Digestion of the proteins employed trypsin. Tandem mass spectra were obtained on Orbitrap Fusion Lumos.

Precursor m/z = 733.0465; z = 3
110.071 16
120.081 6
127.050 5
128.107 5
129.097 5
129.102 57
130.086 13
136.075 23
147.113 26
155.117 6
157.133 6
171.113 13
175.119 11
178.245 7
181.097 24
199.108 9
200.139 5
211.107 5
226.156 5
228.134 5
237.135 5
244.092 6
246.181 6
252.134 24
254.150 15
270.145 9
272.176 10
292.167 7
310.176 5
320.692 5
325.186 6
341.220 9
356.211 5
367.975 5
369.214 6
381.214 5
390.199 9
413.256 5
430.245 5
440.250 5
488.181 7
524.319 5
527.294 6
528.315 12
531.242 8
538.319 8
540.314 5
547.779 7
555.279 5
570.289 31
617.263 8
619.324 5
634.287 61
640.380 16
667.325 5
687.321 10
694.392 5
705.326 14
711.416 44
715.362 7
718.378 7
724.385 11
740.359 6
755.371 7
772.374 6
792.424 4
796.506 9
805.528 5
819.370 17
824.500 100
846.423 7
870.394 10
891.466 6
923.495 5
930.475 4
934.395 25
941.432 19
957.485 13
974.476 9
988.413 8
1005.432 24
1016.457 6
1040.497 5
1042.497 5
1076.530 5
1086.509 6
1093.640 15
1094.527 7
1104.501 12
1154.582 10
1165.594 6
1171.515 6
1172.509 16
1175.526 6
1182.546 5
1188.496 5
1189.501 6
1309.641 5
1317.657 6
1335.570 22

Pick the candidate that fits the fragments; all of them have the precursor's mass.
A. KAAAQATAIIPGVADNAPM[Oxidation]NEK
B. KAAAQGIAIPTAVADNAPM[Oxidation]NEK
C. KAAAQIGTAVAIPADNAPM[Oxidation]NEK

Candidate B.

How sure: high
What each peak is:
824.500: b9
634.287: y5
129.102: y1-H2O
711.416: b8
570.289: y5-CH4SO
147.113: y1
934.395: y8
1005.432: y9
181.097: internal-PT-H2O
252.134: internal-PTA-H2O
941.432: y9-CH4SO
819.370: y7
640.380: b7
254.150: b3-NH3
1093.640: b12
705.326: y6
171.113: internal-GI
130.086: y1-NH3
1104.501: y10
687.321: y13++
870.394: y8-CH4SO
199.108: internal-PT
270.145: internal-PTA
796.506: a9
390.199: y3
988.413: y9-NH3
538.319: b12-H2O++
617.263: y5-NH3
488.181: internal-PM[Oxidation]NE
755.371: y7-CH4SO
527.294: b6
1175.526: y11
325.186: b4-NH3
244.092: internal-NE
369.214: internal-PTAV
1040.497: y10-CH4SO
200.139: b2
1309.641: y13-CH4SO
555.279: internal-PTAVAD
356.211: b8++
320.692: b7++
440.250: internal-PTAVA
694.392: b8-NH3